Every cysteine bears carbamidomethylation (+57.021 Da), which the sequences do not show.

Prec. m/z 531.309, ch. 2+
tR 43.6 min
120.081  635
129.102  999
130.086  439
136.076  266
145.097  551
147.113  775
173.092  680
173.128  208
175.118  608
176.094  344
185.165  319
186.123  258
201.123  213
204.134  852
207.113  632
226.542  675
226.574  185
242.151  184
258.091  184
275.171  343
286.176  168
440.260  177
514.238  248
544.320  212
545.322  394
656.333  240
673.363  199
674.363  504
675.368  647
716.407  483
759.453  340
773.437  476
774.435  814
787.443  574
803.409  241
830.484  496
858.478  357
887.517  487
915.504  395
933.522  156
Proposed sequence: RLEFLGAAGK
How sure: medium, 80%
Not ruled out: another sequence or form (very low, 20%)
Observed mass: 1060.603 Da
Explained peaks:
120.081  635 (imm(F))
129.102  999 (y1-H2O)
130.086  439 (y1-NH3)
136.076  266 (none)
145.097  551 (none)
147.113  775 (y1)
173.092  680 (none)
173.128  208 (none)
175.118  608 (none)
176.094  344 (none)
185.165  319 (none)
186.123  258 (y2-H2O)
201.123  213 (none)
204.134  852 (y2)
207.113  632 (none)
226.542  675 (none)
226.574  185 (none)
242.151  184 (internal LGA)
258.091  184 (none)
275.171  343 (y3)
286.176  168 (none)
440.260  177 (none)
514.238  248 (none)
544.320  212 (none)
545.322  394 (none)
656.333  240 (none)
673.363  199 (none)
674.363  504 (none)
675.368  647 (none)
716.407  483 (b6)
759.453  340 (a7)
773.437  476 (none)
774.435  814 (none)
787.443  574 (b7)
803.409  241 (none)
830.484  496 (a8)
858.478  357 (b8)
887.517  487 (none)
915.504  395 (b9)
933.522  156 (none)

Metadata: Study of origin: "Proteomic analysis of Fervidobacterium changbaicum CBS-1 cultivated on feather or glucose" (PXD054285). Origin (species): Fervidobacterium changbaicum. Sample conditions: strain: CBS-1; genome: CP026721. Protease for the digest: trypsin. Tandem mass spectra were obtained on Orbitrap Exploris 480.